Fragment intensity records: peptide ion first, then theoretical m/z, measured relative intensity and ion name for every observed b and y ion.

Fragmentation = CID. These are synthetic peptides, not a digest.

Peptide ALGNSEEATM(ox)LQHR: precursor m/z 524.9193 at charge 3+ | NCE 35
175.12;1(y1)  185.13;3(b2)  220.62;1(y3(2+))  242.15;1(b3)  277.16;1(y4(2+))  312.18;1(y2)  356.19;1(b4)  401.21;1(y6(2+))  436.72;1(y7(2+))  440.24;1(y3)
443.22;1(b5)  501.25;7(y8(2+))  553.32;1(y4)  565.77;1(y9(2+))  572.27;1(b6)  609.28;4(y10(2+))  666.30;4(y11(2+))  694.81;100(y12(2+))  700.36;2(y5)  701.31;1(b7)
751.36;2(y13(2+))  772.35;1(b8)  801.40;1(y6)  872.44;1(y7)  873.39;1(b9)  1001.48;1(y8)  1020.43;1(b10)  1133.51;1(b11)  1217.56;1(y10)

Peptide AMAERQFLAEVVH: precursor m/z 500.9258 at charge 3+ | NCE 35
156.08;2(y1)  203.08;9(b2)  242.13;1(y4(2+))  255.15;2(y2)  274.12;1(b3)  277.65;4(y5(2+))  280.14;1(b5(2+))  334.19;5(y6(2+))  344.17;2(b6(2+))  354.21;5(y3)
407.73;4(y7(2+))  417.70;17(b7(2+))  471.76;2(y8(2+))  474.24;40(b8(2+))  483.26;21(y4)  509.76;5(b9(2+))  549.81;3(y9(2+))  554.29;57(y5)  559.27;1(b5)  574.28;4(b10(2+))
614.33;10(y10(2+))  623.82;3(b11(2+))  649.85;100(y11(2+))  667.38;13(y6)  673.35;2(b12(2+))  687.32;3(b6)  715.37;3(y12(2+))  814.45;2(y7)  834.39;7(b7)  942.50;1(y8)
947.48;2(b8)  1018.51;1(b9)  1147.56;1(b10)

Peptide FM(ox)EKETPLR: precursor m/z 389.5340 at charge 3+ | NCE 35
175.12;75(y1)  193.13;73(y3(2+))  243.66;15(y4(2+))  276.63;9(b4(2+))  288.20;35(y2)  295.11;30(b2)  308.18;2(y5(2+))  341.15;29(b5(2+))  372.22;10(y6(2+))  385.26;43(y3)
391.67;1(b6(2+))  424.15;15(b3)  436.75;46(y7(2+))  440.20;4(b7(2+))  486.30;36(y4)  496.74;3(b8(2+))  510.26;100(y8(2+))  552.25;14(b4)  615.35;10(y5)  681.29;12(b5)
743.44;1(y6)  782.34;15(b6)  992.48;1(b8)

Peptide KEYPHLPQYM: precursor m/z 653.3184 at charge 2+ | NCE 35
258.14;2(b2)  313.12;6(y2)  328.16;1(b5(2+))  421.21;11(b3)  433.23;1(b7(2+))  441.18;2(y3)  443.22;1(y7(2+))  497.26;13(b8(2+))  518.26;2(b4)  538.23;79(y4)
578.79;51(b9(2+))  589.27;11(y9(2+))  655.32;1(b5)  768.40;100(b6)  788.38;4(y6)  865.46;3(b7)  885.43;22(y7)  993.52;14(b8)  1048.49;7(y8)  1156.58;1(b9)
1177.53;7(y9)

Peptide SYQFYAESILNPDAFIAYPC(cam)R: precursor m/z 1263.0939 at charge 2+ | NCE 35
379.16;1(b3)  432.20;23(y3)  526.23;1(b4)  595.27;16(y4)  605.29;1(y10(2+))  662.31;1(y11(2+))  666.30;15(y5)  689.29;1(b5)  760.33;2(b6)  775.40;1(y13(2+))
779.39;11(y6)  883.43;1(y15(2+))  889.37;5(b7)  918.95;1(y16(2+))  926.46;10(y7)  976.40;3(b8)  997.49;6(y8)  1000.48;1(y17(2+))  1089.49;6(b9)  1112.52;2(y9)
1138.05;1(y19(2+))  1202.57;17(b10)  1209.57;100(y10)  1219.58;1(y20(2+))  1316.62;17(b11)  1323.61;56(y11)  1413.67;1(b12)  1436.70;41(y12)  1528.70;1(b13)  1549.78;5(y13)
1599.73;3(b14)  1636.82;8(y14)  1746.80;4(b15)  1765.86;3(y15)  1836.89;3(y16)  1859.89;6(b16)  1930.92;6(b17)

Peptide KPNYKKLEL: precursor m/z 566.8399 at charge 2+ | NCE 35
226.15;6(b2)  252.13;1(b4(2+))  261.14;3(y2)  316.18;1(b5(2+))  340.20;1(b3)  374.23;3(y3)  380.23;4(b6(2+))  436.77;9(b7(2+))  454.27;6(y7(2+))  501.29;100(b8(2+))
502.79;60(y8(2+))  503.26;18(b4)  630.42;7(y5)  631.36;16(b5)  759.45;16(b6)  793.48;9(y6)  872.54;15(b7)  907.52;11(y7)  1001.58;1(b8)  1004.58;24(y8)

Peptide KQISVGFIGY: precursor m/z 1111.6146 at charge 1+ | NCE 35
352.19;3(y3)  370.24;3(b3)  457.28;3(b4)  499.26;1(y4)  556.28;20(y5)  556.35;20(b5)  613.37;6(b6)  655.34;3(y6)  742.38;12(y7)  760.44;34(b7)
855.46;20(y8)  873.52;100(b8)  930.54;28(b9)  983.52;4(y9)